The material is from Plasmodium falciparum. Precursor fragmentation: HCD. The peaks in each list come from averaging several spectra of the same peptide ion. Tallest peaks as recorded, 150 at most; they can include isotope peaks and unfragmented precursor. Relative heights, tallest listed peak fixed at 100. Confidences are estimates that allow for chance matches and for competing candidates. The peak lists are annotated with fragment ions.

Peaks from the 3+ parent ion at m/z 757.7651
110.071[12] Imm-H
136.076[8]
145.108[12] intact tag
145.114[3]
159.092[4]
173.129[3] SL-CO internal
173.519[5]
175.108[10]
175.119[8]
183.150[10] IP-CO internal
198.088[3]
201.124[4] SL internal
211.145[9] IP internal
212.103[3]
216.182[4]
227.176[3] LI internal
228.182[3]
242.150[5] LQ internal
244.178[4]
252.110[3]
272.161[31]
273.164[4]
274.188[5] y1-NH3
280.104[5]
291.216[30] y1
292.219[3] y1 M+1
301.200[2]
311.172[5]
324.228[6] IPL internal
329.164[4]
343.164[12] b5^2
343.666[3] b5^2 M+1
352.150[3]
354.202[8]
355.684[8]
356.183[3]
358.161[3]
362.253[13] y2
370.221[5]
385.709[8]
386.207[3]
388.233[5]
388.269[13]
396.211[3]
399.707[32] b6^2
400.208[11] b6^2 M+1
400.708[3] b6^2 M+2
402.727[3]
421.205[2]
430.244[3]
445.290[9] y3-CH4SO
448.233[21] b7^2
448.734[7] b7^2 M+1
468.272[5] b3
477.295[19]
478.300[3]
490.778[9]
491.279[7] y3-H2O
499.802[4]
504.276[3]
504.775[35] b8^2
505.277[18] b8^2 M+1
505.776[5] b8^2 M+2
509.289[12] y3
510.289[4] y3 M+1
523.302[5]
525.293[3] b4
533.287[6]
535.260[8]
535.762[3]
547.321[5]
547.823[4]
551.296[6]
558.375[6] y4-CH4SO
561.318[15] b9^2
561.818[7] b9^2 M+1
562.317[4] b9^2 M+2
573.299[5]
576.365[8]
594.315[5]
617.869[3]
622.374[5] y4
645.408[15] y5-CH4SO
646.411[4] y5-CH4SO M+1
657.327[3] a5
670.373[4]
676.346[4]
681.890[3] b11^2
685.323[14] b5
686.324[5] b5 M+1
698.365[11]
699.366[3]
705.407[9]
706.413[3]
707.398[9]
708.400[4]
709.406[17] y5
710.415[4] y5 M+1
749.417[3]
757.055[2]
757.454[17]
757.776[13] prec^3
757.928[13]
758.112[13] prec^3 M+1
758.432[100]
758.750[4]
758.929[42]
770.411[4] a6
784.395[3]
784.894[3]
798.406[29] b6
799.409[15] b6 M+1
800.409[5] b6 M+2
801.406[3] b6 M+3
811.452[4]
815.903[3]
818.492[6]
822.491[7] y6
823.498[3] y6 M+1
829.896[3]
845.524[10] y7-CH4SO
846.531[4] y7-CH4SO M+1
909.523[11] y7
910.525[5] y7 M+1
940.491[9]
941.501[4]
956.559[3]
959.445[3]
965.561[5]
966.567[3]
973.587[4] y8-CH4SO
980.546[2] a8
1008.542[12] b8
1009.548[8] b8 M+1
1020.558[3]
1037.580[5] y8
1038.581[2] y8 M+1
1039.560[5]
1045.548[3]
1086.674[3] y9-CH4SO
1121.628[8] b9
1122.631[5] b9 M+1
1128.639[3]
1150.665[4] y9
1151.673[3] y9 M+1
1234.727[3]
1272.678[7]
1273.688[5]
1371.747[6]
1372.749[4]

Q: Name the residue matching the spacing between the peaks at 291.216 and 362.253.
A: Observed 71.037, residue mass 71.037, matched to alanine (A).

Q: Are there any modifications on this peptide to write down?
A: Yes. To report: an iTRAQ 4-plex tag on the N-terminus, carbamidomethylation on C5, oxidation on M16 and an iTRAQ 4-plex tag on K18.

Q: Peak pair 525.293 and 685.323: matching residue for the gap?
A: The step is 160.030; cysteine (C) with carbamidomethylation has residue mass 160.031 and matches it.

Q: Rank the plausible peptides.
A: (+144.10)-SVHGC(+57.02)IPLILQSLSLM(+15.99)AK(+144.10)
ID confidence: 98%